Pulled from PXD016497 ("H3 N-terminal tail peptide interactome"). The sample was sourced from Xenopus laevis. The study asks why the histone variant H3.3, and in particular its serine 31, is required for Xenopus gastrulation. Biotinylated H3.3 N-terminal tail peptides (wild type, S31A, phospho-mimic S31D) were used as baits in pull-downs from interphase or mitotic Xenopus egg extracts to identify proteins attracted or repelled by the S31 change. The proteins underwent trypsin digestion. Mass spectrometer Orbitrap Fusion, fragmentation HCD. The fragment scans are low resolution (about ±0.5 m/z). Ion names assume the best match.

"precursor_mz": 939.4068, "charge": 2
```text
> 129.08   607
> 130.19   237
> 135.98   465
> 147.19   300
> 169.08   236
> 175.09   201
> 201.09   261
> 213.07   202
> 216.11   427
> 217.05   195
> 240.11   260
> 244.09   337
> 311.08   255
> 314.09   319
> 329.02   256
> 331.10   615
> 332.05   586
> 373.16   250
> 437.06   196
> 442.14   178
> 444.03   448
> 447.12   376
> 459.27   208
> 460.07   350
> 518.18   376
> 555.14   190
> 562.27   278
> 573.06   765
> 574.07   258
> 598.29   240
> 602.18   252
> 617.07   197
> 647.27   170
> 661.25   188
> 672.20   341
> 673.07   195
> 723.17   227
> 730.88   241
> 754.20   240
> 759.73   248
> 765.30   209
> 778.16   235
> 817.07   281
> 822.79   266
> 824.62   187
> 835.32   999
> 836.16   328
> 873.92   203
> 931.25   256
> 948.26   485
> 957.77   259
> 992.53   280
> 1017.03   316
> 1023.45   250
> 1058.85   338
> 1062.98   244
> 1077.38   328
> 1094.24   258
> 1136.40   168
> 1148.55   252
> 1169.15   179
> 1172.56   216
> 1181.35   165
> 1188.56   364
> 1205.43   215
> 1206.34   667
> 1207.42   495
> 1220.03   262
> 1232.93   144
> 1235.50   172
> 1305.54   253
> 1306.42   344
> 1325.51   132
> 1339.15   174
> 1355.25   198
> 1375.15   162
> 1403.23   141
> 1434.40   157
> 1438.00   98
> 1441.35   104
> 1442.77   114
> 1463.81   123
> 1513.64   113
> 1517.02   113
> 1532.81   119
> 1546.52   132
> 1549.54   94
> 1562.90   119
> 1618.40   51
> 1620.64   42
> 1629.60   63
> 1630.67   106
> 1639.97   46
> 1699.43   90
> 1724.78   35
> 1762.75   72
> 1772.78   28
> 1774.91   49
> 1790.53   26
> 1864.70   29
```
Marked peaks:
* 147.19 = y1 +K
* 447.12 = y4 +DGQ
* 518.18 = y5 +A
* 647.27 = y6 +E
* 778.16 = y7 +M
* 835.32 = y8 +G
* 948.26 = y9 +L
* 1077.38 = y10 +E
* 1206.34 = y11 +E
* 1305.54 = y12 +V
* 1434.40 = y13 +E
* 1549.54 = y14 +D
* 201.09 = b2 +[Acetyl]-AS
* 329.02 = b3 +Q
* 444.03 = b4 +D
* 573.06 = b5 +E
* 672.20 = b6 +V
* 1546.52 = b14
* 129.08 = y1-H2O
* 314.09 = y3-H2O
* 311.08 = b3-H2O
* 555.14 = b5-H2O
* 574.07 = b5 13C
* 673.07 = b6 13C
* 836.16 = y8 13C
* 1207.42 = y11 13C
Leading candidate: [Acetyl]-ASQDEVEELGMEADGQK
Posterior probability: 0.99
Competing matches: none close
Elemental formula: C75H120N20O34S
Bond coverage: 14 of 16
From protein: Ubiquitin-like domain-containing protein (XELAEV_18045382mg, A0A974H478)
Organism: Xenopus laevis
Order not shown by the fragments: A1-S2, G15-Q16